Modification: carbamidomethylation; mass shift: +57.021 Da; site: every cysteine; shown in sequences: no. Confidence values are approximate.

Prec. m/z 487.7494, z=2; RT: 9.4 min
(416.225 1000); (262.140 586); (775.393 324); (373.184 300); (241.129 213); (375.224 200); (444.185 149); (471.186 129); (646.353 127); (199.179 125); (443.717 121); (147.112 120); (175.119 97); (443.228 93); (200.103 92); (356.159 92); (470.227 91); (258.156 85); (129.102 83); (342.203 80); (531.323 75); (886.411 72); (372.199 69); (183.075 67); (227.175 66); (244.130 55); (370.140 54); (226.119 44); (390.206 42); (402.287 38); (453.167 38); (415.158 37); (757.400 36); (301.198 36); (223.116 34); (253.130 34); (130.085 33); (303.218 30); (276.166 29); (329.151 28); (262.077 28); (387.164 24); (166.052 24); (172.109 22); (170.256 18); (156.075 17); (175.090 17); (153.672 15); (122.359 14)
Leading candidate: AQEDEVKR
Estimated probability: 99%
Formula: C39H67N13O16
Calculated mass: 973.4829 Da
Mass error: +1.4 ppm
Species: Mus musculus
Peak assignments:
175.119  y1
303.218  y2
402.287  y3
531.323  y4
646.353  y5
775.393  y6
200.103  b2
329.151  b3
886.411  y7-NH3
443.228  y7-H2O(2+)
443.717  y7-NH3(2+)
183.075  b2-NH3
172.109  a2

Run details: Source species: Mus musculus. Experimental condition: material: liver; extract: carbamyl-lysine peptide immunoenrichment. Proteins were subjected to digestion with trypsin. How were the spectra acquired? On Orbitrap Fusion Lumos, using HCD.